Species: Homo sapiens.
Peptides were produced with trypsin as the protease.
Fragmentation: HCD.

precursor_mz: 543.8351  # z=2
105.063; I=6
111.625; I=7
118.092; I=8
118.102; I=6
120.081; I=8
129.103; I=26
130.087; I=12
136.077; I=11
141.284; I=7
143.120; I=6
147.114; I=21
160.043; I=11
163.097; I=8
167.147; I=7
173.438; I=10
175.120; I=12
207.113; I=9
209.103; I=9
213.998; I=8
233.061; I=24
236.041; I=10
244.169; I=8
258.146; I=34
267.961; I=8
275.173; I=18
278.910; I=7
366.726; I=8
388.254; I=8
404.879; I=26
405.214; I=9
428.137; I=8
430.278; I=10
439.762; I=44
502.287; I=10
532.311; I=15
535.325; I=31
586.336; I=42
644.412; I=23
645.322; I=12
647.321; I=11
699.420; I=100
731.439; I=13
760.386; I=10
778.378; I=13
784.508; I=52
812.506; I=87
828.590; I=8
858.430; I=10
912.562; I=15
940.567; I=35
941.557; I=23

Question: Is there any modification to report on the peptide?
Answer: Modifications to report: none.

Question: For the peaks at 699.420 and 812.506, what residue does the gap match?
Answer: Difference 113.086, in line with leucine or isoleucine (L/I) (residue mass 113.084).

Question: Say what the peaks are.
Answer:
y1 +K 147.114
y2 +Q 275.173
y3 +I 388.254
b5 586.336
b6 +L 699.420
b7 +I 812.506
b8 +Q 940.567
y1-H2O 129.103
y1-NH3 130.087
y2-NH3 258.146
y8-H2O 912.562
a7 784.508
prec-NH3(2+) 535.325

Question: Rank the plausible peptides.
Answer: RQTSILIQK
Conf.: 95%

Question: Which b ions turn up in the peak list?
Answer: b5, b6, b7 and b8.

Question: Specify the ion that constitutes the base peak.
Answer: m/z 699.420 is due to b6, that is, the first 6 residues (RQTSIL), charge 1+.